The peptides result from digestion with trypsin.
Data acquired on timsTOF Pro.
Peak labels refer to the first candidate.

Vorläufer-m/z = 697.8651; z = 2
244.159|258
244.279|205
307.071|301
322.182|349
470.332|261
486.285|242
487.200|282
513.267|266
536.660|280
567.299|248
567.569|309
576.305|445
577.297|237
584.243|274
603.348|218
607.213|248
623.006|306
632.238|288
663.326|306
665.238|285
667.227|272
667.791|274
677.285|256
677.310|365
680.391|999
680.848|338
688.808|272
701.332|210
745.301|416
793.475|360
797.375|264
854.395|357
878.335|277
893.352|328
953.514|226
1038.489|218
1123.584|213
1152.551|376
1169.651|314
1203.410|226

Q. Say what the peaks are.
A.
244.159  y2+
486.285  y4+
680.391  y6+
793.475  y7+
953.514  y8+
576.305  y10++
1038.489  b9+
567.299  y10-H2O++
584.243  b5-H2O+

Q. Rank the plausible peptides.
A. DKPTC[Carbamidomethyl]IPPELPK
Confidence: confident

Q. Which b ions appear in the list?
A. b9.

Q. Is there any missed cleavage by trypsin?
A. No site was missed.